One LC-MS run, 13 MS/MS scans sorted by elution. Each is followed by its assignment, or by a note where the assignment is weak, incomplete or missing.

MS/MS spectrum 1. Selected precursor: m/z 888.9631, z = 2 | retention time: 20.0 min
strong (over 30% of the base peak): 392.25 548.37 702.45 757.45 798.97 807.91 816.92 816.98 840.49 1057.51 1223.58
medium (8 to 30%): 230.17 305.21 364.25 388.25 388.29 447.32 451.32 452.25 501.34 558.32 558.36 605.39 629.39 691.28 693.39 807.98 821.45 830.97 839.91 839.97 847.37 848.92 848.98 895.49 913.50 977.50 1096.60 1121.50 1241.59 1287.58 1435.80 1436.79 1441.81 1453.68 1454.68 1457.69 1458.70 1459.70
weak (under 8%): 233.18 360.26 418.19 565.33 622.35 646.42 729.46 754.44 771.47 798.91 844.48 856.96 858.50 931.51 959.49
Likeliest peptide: [TMTpro]-M[Oxidation]IGAQSS[Phospho]PGPK[TMTpro] (confidence 0.90); else [TMTpro]-M[Oxidation]IGAQS[Phospho]SPGPK[TMTpro] (confidence 0.10)
Positional isomers that this scan does not fully resolve.
Molecular formula: C61[13C]14H128N15[15N]4O25PS
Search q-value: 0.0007
Residues the ladder does not order: S6-S7
Fragment ions (top candidate): [(451.32, "y1"), (548.37, "y2"), (605.39, "y3"), (702.45, "y4"), (452.25, "b1"), (565.33, "b2"), (622.35, "b3"), (693.39, "b4"), (821.45, "b5"), (771.47, "y5-H3PO4"), (858.50, "y6-H3PO4"), (501.34, "b2-CH4SO"), (558.36, "b3-CH4SO"), (629.39, "b4-CH4SO"), (757.45, "b5-CH4SO"), (844.48, "b6-CH4SO"), (977.50, "b7-H3PO4"), (839.97, "p-H3PO4(2+)"), (856.96, "p-CH4SO(2+)"), (305.21, "intact tag")]

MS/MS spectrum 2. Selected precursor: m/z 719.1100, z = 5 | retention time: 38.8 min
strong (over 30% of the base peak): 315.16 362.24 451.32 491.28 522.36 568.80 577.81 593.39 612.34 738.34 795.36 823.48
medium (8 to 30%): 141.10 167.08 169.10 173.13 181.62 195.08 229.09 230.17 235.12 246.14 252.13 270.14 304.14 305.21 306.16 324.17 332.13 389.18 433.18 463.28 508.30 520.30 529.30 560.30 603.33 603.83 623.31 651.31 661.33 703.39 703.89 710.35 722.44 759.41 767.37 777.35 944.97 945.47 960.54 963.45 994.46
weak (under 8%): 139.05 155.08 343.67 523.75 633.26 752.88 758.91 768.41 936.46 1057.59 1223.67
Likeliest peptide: [TMTpro]-GEC[Carbamidomethyl]SGPAT[Phospho]VNNS[Phospho]SDTESIPS[Phospho]PHTEAAK[TMTpro] (confidence 0.25); else [TMTpro]-GEC[Carbamidomethyl]SGPAT[Phospho]VNNSS[Phospho]DTESIPS[Phospho]PHTEAAK[TMTpro] (confidence 0.25); else [TMTpro]-GEC[Carbamidomethyl]SGPAT[Phospho]VNNSSDTES[Phospho]IPS[Phospho]PHTEAAK[TMTpro] (confidence 0.20); else [TMTpro]-GEC[Carbamidomethyl]SGPAT[Phospho]VNNSSDT[Phospho]ESIPS[Phospho]PHTEAAK[TMTpro] (confidence 0.15)
Positional isomers that this scan does not fully resolve.
Fragment ions (top candidate): [(451.32, "y1"), (522.36, "y2"), (593.39, "y3"), (722.44, "y4"), (823.48, "y5"), (960.54, "y6"), (1057.59, "y7"), (529.30, "y7(2+)"), (661.33, "y9(2+)"), (362.24, "b1"), (491.28, "b2"), (651.31, "b3"), (738.34, "b4"), (795.36, "b5"), (963.45, "b7"), (520.30, "y7-H2O(2+)"), (1223.67, "y9-H3PO4"), (612.34, "y9-H3PO4(2+)"), (777.35, "b5-H2O"), (463.28, "a2"), (623.31, "a3"), (710.35, "a4"), (767.37, "a5"), (141.10, "internal PA-CO"), (155.08, "internal GP"), (169.10, "internal PA"), (229.09, "internal NN"), (235.12, "internal PH"), (305.21, "intact tag")]

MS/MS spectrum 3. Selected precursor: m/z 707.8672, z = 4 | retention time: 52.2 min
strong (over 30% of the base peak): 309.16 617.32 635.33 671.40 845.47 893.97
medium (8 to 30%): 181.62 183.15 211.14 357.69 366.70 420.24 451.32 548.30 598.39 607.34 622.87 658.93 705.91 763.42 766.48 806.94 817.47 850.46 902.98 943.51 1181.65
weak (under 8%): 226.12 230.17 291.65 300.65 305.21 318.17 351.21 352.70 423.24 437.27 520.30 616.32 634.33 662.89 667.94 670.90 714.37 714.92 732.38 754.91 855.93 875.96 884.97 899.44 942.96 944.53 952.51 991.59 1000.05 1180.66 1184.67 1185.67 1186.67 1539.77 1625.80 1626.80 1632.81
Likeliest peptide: [TMTpro]-DQSPLVSSSDS[Phospho]PPRPQPAFK[TMTpro] (confidence 0.99)
Molecular formula: C109[13C]14H197N28[15N]4O41P
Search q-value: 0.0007
Residues the ladder does not order: S9-D10, P13-R14, P15-Q16, P17-A18
Fragment ions: [(451.32, "y1"), (598.39, "y2"), (766.48, "y4"), (991.59, "y6"), (622.87, "y8(2+)"), (671.40, "y9(2+)"), (754.91, "y10(2+)"), (855.93, "y12(2+)"), (899.44, "y13(2+)"), (942.96, "y14(2+)"), (420.24, "b1"), (548.30, "b2"), (635.33, "b3"), (732.38, "b4"), (845.47, "b5"), (944.53, "b6"), (662.89, "y9-NH3(2+)"), (705.91, "y10-H3PO4(2+)"), (763.42, "y11-H3PO4(2+)"), (806.94, "y12-H3PO4(2+)"), (850.46, "y13-H3PO4(2+)"), (893.97, "y14-H3PO4(2+)"), (943.51, "y15-H3PO4(2+)"), (1000.05, "y16-H3PO4(2+)"), (617.32, "b3-H2O"), (714.37, "b4-H2O"), (520.30, "a2"), (607.34, "a3"), (817.47, "a5"), (183.15, "internal PL-CO"), (211.14, "internal PL"), (226.12, "internal PQ"), (351.21, "internal PPR"), (305.21, "intact tag")]

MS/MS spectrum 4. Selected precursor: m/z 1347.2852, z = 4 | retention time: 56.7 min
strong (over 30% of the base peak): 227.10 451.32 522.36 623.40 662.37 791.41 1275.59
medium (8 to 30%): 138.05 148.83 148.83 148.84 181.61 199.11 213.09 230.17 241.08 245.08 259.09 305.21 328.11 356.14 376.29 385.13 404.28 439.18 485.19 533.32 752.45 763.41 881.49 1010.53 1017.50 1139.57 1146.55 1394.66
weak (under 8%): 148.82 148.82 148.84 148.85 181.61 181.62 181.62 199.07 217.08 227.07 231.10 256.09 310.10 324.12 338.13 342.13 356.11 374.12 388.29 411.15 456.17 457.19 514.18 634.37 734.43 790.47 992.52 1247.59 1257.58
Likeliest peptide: [TMTpro]-VEEEPEEEPEET[Phospho]AEDTTEDTEQDEDEEMDVGT[Phospho]DEEEETAK[TMTpro] as its M+1 isotope (confidence 0.20); else [TMTpro]-VEEEPEEEPEETAEDT[Phospho]TEDTEQDEDEEMDVGT[Phospho]DEEEETAK[TMTpro] as its M+1 isotope (confidence 0.20); else [TMTpro]-VEEEPEEEPEETAEDTT[Phospho]EDTEQDEDEEMDVGT[Phospho]DEEEETAK[TMTpro] as its M+1 isotope (confidence 0.20); else [TMTpro]-VEEEPEEEPEETAEDTTEDT[Phospho]EQDEDEEMDVGT[Phospho]DEEEETAK[TMTpro] as its M+1 isotope (confidence 0.15)
Positional isomers that this scan does not fully resolve.
Fragment ions (top candidate): [(451.32, "y1"), (522.36, "y2"), (623.40, "y3"), (752.45, "y4"), (881.49, "y5"), (1010.53, "y6"), (1139.57, "y7"), (404.28, "b1"), (533.32, "b2"), (662.37, "b3"), (791.41, "b4"), (1017.50, "b6"), (1146.55, "b7"), (1275.59, "b8"), (734.43, "y4-H2O"), (992.52, "y6-H2O"), (1394.66, "y10-H3PO4"), (1257.58, "b8-H2O"), (376.29, "a1"), (634.37, "a3"), (763.41, "a4"), (1247.59, "a8"), (199.07, "internal DT-H2O"), (199.11, "internal EP-CO"), (213.09, "internal TE-H2O"), (217.08, "internal DT"), (227.07, "internal ED-H2O"), (227.10, "internal EP"), (231.10, "internal TE"), (241.08, "internal EE-H2O"), (245.08, "internal ED"), (259.09, "internal EE"), (338.13, "internal EEP-H2O"), (356.11, "internal EDE-H2O"), (356.14, "internal EEP"), (374.12, "internal EDE"), (485.19, "internal EEEP"), (305.21, "intact tag")]

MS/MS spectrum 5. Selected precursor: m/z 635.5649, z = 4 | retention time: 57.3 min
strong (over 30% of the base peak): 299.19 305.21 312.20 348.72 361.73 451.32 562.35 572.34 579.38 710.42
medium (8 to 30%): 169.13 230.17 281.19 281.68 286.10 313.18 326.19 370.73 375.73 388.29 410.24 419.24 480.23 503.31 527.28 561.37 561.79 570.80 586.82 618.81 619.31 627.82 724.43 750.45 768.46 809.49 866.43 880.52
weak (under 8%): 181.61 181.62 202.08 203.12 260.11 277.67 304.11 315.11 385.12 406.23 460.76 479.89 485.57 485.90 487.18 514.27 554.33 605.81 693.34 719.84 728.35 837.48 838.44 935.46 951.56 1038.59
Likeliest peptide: [TMTpro]-PTS[Phospho]PVSTDSNMSAAVMQK[TMTpro] (confidence 0.98)
Molecular formula: C91[13C]14H178N23[15N]4O38PS2
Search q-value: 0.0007
Residues the ladder does not order: P1-T2, S3-V5, S6-M11
Fragment ions: [(451.32, "y1"), (579.38, "y2"), (710.42, "y3"), (809.49, "y4"), (880.52, "y5"), (951.56, "y6"), (1038.59, "y7"), (503.31, "b2"), (866.43, "b5"), (561.37, "y2-H2O"), (562.35, "y2-NH3"), (281.68, "y2-NH3(2+)"), (572.34, "b3-H3PO4"), (768.46, "b5-H3PO4"), (838.44, "a5"), (286.10, "internal STD-H2O"), (304.11, "internal STD"), (305.21, "intact tag")]

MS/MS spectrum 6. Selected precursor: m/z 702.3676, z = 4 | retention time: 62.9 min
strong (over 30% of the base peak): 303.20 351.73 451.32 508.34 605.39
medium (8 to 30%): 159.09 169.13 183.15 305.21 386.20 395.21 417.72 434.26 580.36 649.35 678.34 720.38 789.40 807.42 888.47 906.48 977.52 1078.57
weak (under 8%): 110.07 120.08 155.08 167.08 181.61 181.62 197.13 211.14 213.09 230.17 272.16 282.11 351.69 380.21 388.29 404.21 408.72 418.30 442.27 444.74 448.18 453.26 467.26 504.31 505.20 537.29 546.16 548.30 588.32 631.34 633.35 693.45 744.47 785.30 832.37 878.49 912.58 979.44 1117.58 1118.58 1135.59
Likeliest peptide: [TMTpro]-EGGTASVATGPDS[Phospho]PSPVPLPPGK[TMTpro] (confidence 0.50); else [TMTpro]-EGGTASVATGPDSPS[Phospho]PVPLPPGK[TMTpro] (confidence 0.45)
Positional isomers that this scan does not fully resolve.
Fragment ions (top candidate): [(451.32, "y1"), (508.34, "y2"), (605.39, "y3"), (303.20, "y3(2+)"), (351.73, "y4(2+)"), (912.58, "y6"), (434.26, "b1"), (548.30, "b3"), (649.35, "b4"), (720.38, "b5"), (807.42, "b6"), (906.48, "b7"), (977.52, "b8"), (1078.57, "b9"), (1135.59, "b10"), (631.34, "b4-H2O"), (789.40, "b6-H2O"), (888.47, "b7-H2O"), (1117.58, "b10-H2O"), (878.49, "a7"), (155.08, "internal GP"), (169.13, "internal PV-CO"), (183.15, "internal PL-CO"), (197.13, "internal PV"), (211.14, "internal PL"), (213.09, "internal PD"), (305.21, "intact tag"), (1118.58, "b10-H2O 13C")]

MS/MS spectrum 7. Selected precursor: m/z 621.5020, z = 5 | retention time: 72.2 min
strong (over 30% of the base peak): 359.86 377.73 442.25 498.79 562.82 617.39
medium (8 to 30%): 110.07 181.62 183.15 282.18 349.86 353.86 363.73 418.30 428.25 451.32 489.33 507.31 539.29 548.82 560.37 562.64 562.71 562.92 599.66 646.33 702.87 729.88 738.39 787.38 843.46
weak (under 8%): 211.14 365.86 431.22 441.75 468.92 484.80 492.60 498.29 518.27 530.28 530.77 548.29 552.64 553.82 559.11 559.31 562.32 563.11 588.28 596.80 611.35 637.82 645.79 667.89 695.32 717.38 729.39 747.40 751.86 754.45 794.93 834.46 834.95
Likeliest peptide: [TMTpro]-LAAGHELQPLAIVDQRPSS[Phospho]RAS[Phospho]S[Phospho]R (confidence 0.20); else [TMTpro]-LAAGHELQPLAIVDQRPS[Phospho]SRAS[Phospho]S[Phospho]R (confidence 0.20); else [TMTpro]-LAAGHELQPLAIVDQRPS[Phospho]S[Phospho]RAS[Phospho]SR (confidence 0.15); else [TMTpro]-LAAGHELQPLAIVDQRPS[Phospho]S[Phospho]RASS[Phospho]R (confidence 0.15)
Positional isomers that this scan does not fully resolve.
Fragment ions (top candidate): [(418.30, "b1"), (489.33, "b2"), (560.37, "b3"), (617.39, "b4"), (754.45, "b5"), (377.73, "b5(2+)"), (442.25, "b6(2+)"), (498.79, "b7(2+)"), (562.82, "b8(2+)"), (611.35, "b9(2+)"), (667.89, "b10(2+)"), (553.82, "b8-H2O(2+)"), (183.15, "internal PL-CO"), (211.14, "internal PL"), (282.18, "internal PLA"), (110.07, "immonium H")]

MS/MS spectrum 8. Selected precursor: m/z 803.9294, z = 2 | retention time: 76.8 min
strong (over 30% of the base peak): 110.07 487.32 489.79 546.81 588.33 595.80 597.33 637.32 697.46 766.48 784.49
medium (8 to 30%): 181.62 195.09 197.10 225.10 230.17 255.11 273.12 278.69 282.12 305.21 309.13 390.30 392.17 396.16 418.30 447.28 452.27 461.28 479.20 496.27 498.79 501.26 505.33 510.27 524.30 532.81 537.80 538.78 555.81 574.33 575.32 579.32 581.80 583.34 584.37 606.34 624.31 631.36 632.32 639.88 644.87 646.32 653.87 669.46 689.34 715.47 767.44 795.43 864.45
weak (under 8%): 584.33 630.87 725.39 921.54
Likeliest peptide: [TMTpro]-LS[Phospho]PISHGNTIAL (confidence 0.98)
Molecular formula: C62[13C]7H117N16[15N]2O23P
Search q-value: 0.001
Residues the ladder does not order: S2-I4, I10-L12
Fragment ions: [(725.39, "y7"), (418.30, "b1"), (795.43, "b4"), (510.27, "b6(2+)"), (538.78, "b7(2+)"), (595.80, "b8(2+)"), (646.32, "b9(2+)"), (487.32, "b2-H3PO4"), (584.37, "b3-H3PO4"), (697.46, "b4-H3PO4"), (784.49, "b5-H3PO4"), (864.45, "b5-H2O"), (921.54, "b6-H3PO4"), (461.28, "b6-H3PO4(2+)"), (501.26, "b6-H2O(2+)"), (489.79, "b7-H3PO4(2+)"), (546.81, "b8-H3PO4(2+)"), (597.33, "b9-H3PO4(2+)"), (637.32, "b9-H2O(2+)"), (653.87, "b10-H3PO4(2+)"), (390.30, "a1"), (767.44, "a4"), (195.09, "internal HG"), (197.10, "internal SH-CO"), (225.10, "internal SH"), (255.11, "internal GNT-H2O"), (273.12, "internal GNT"), (282.12, "internal SHG"), (309.13, "internal HGN"), (396.16, "internal SHGN"), (110.07, "immonium H"), (305.21, "intact tag")]

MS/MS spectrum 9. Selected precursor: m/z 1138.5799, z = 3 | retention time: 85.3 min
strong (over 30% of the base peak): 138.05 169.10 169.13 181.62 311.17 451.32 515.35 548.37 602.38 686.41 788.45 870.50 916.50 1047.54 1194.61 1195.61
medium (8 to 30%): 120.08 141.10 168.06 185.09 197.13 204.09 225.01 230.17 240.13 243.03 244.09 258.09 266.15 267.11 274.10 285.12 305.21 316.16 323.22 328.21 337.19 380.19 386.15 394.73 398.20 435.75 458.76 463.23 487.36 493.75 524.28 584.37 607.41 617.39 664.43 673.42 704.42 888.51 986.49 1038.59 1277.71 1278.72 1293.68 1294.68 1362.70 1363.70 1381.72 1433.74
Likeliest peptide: [TMTpro]-PISADQMFVSAPVNSTAPAAPAPSSS[Phospho]PK[TMTpro] (confidence 0.85)
Molecular formula: C135[13C]14H240N33[15N]4O49PS
Residues the ladder does not order: P1-I2, S10-A22, P23-S26
Fragment ions: [(451.32, "y1"), (548.37, "y2"), (986.49, "y6"), (493.75, "y6(2+)"), (515.35, "b2"), (602.38, "b3"), (673.42, "b4"), (788.45, "b5"), (916.50, "b6"), (1047.54, "b7"), (1194.61, "b8"), (1293.68, "b9"), (617.39, "y3-H3PO4"), (704.42, "y4-H3PO4"), (888.51, "y6-H3PO4"), (584.37, "b3-H2O"), (1362.70, "b10-H2O"), (1433.74, "b11-H2O"), (487.36, "a2"), (141.10, "internal AP-CO"), (169.10, "internal AP"), (169.13, "internal PV-CO"), (185.09, "internal PS"), (197.13, "internal PV"), (240.13, "internal APA"), (244.09, "internal DQ"), (266.15, "internal PAP"), (274.10, "internal SAD"), (311.17, "internal PVN"), (337.19, "internal PAAP"), (398.20, "internal PVNS"), (120.08, "immonium F"), (305.21, "intact tag"), (1195.61, "b8 13C"), (1363.70, "b10-H2O 13C")]

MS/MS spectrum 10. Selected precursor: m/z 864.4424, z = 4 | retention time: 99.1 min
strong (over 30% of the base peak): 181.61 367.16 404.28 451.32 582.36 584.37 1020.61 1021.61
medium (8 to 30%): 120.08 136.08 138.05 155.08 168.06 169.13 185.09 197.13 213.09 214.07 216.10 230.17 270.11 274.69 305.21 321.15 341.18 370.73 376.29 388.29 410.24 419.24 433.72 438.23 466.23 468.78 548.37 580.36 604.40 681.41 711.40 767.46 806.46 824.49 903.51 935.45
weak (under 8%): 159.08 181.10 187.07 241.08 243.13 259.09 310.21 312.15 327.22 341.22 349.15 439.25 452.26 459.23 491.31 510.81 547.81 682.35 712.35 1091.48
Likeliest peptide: [TMTpro]-VPT[Phospho]PSSVASAETNSQQPGPDVPVLEMK[TMTpro] as its M+1 isotope (confidence 0.90)
Molecular formula: C134[13C]14H244N33[15N]4O52PS
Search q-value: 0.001
Residues the ladder does not order: P2-T3, P4-V21, P22-V23
Fragment ions: [(451.32, "y1"), (582.36, "y2"), (711.40, "y3"), (824.49, "y4"), (1020.61, "y6"), (510.81, "y6(2+)"), (404.28, "b1"), (682.35, "b3"), (584.37, "b3-H3PO4"), (935.45, "b6-H2O"), (376.29, "a1"), (270.11, "internal GPD"), (310.21, "internal PVL"), (312.15, "internal PDV"), (367.16, "internal PGPD"), (439.25, "internal PVLE"), (466.23, "internal PGPDV"), (305.21, "intact tag"), (1021.61, "y6 13C")]

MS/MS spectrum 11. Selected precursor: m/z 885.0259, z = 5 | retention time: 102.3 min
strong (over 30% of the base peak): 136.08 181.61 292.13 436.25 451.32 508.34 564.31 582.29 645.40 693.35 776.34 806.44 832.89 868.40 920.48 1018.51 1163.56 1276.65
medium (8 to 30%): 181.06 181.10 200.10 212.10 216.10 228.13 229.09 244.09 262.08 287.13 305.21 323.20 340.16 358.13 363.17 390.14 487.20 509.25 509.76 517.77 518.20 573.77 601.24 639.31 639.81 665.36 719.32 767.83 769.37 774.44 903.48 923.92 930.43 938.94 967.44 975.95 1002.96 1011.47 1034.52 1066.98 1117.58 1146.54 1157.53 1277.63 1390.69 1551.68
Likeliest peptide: [TMTpro]-MQELNNEINM[Oxidation]QQTVIYQASQALNC[Carbamidomethyl]C[Carbamidomethyl]VDEEHGK[TMTpro] as its M+2 isotope (confidence 0.98)
Molecular formula: C171[13C]14H298N48[15N]4O64S4
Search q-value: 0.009
Residues the ladder does not order: M10-Q17, S19-Q20
Fragment ions: [(451.32, "y1"), (508.34, "y2"), (645.40, "y3"), (323.20, "y3(2+)"), (774.44, "y4"), (903.48, "y5"), (1018.51, "y6"), (509.76, "y6(2+)"), (1117.58, "y7"), (639.31, "y8(2+)"), (719.32, "y9(2+)"), (1551.68, "y10"), (776.34, "y10(2+)"), (832.89, "y11(2+)"), (868.40, "y12(2+)"), (975.95, "y14(2+)"), (1011.47, "y15(2+)"), (436.25, "b1"), (564.31, "b2"), (693.35, "b3"), (806.44, "b4"), (920.48, "b5"), (1034.52, "b6"), (1163.56, "b7"), (1276.65, "b8"), (1390.69, "b9"), (767.83, "y10-NH3(2+)"), (923.92, "y13-NH3(2+)"), (967.44, "y14-NH3(2+)"), (1002.96, "y15-NH3(2+)"), (1066.98, "y16-NH3(2+)"), (1146.54, "b7-NH3"), (665.36, "a3"), (200.10, "internal QA"), (216.10, "internal SQ"), (228.13, "internal LN"), (229.09, "internal NN"), (244.09, "internal NE"), (262.08, "internal NM[Oxidation]"), (287.13, "internal QAS"), (292.13, "internal YQ"), (358.13, "internal NNE"), (363.17, "internal YQA"), (390.14, "internal NM[Oxidation]Q"), (518.20, "internal NM[Oxidation]QQ"), (136.08, "immonium Y"), (305.21, "intact tag"), (639.81, "y8(2+) 13C")]

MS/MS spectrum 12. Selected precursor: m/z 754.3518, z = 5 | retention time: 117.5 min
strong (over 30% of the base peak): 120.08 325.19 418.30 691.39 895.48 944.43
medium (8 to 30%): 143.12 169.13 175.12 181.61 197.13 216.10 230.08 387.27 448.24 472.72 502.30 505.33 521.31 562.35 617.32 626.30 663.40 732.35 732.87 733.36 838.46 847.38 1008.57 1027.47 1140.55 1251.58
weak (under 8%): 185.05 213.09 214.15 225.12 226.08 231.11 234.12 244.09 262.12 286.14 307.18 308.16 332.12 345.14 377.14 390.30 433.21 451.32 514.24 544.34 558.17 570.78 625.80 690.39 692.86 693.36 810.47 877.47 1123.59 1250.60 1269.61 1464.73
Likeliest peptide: [TMTpro]-ISGEFGLDNFDSQFTNEPVQLT[Phospho]PDDDDIVR (confidence 0.99)
Molecular formula: C155[13C]7H245N38[15N]2O61P
Residues the ladder does not order: N9-Q13, F14-T22, I28-V29
Fragment ions: [(175.12, "y1"), (387.27, "y3"), (502.30, "y4"), (617.32, "y5"), (732.35, "y6"), (847.38, "y7"), (944.43, "y8"), (472.72, "y8(2+)"), (1027.47, "y17(2+)"), (418.30, "b1"), (505.33, "b2"), (562.35, "b3"), (691.39, "b4"), (838.46, "b5"), (895.48, "b6"), (1008.57, "b7"), (1123.59, "b8"), (514.24, "y9-H3PO4(2+)"), (1140.55, "y10-H3PO4"), (570.78, "y10-H3PO4(2+)"), (1464.73, "y13-H3PO4"), (732.87, "y13-H3PO4(2+)"), (544.34, "b3-H2O"), (877.47, "b6-H2O"), (390.30, "a1"), (663.40, "a4"), (810.47, "a5"), (169.13, "internal PV-CO"), (197.13, "internal PV"), (213.09, "internal PD"), (216.10, "internal SQ"), (226.08, "internal NE-H2O"), (230.08, "internal DN"), (234.12, "internal NF-CO"), (244.09, "internal NE"), (262.12, "internal NF"), (286.14, "internal GLD"), (325.19, "internal PVQ"), (345.14, "internal TNE"), (377.14, "internal DNF"), (433.21, "internal FGLD"), (558.17, "internal PDDDD"), (120.08, "immonium F")]

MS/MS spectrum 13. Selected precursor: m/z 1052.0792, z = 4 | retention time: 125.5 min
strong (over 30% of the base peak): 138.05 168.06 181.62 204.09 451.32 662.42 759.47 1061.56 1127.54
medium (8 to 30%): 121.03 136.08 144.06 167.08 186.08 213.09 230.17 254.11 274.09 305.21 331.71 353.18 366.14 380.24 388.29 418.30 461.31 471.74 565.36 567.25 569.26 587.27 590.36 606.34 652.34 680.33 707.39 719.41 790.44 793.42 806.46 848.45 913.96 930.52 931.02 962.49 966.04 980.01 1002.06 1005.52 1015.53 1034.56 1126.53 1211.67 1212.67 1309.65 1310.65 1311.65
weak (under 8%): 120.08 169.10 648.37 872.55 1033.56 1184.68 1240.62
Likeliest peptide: [TMTpro]-RPES[Phospho]VGGLEPPGPSVIAAPPSGGGNILQTLVLPPNK[TMTpro] as its M+1 isotope (confidence 0.35); else [TMTpro]-RPESVGGLEPPGPSVIAAPPSGGGNILQT[Phospho]LVLPPNK[TMTpro] as its M+1 isotope (confidence 0.15); else [TMTpro]-RPESVGGLEPPGPSVIAAPPS[Phospho]GGGNILQTLVLPPNK[TMTpro] as its M+1 isotope (confidence 0.05)
Positional isomers that this scan does not fully resolve.
Fragment ions (top candidate): [(451.32, "y1"), (565.36, "y2"), (662.42, "y3"), (331.71, "y3(2+)"), (759.47, "y4"), (380.24, "y4(2+)"), (872.55, "y5"), (461.31, "b1"), (1309.65, "b9"), (1211.67, "b9-H3PO4"), (606.34, "b9-H3PO4(2+)"), (913.96, "b15-NH3(2+)"), (1005.52, "b17-H2O(2+)"), (353.18, "internal APPS"), (305.21, "intact tag"), (1212.67, "b9-H3PO4 13C"), (1310.65, "b9 13C"), (1311.65, "b9 13C2")]

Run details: The sample was sourced from Homo sapiens. Urea lysis, reduction/alkylation, LysC/trypsin digestion, TMT16 labelling, pooling, Fe-NTA phosphopeptide enrichment, StageTip desalting; hrMS2 on Orbitrap Eclipse (flow-through fractionated by basic reverse phase for RTS-SPS-MS3). Sample details: strain: RPE1; material: cells; tmt mix: wild type and Cdh1 mutant, barasertib and untreated. The enzyme used for digestion was trypsin. The measurements used Orbitrap Eclipse as the mass spectrometer and HCD for fragmentation.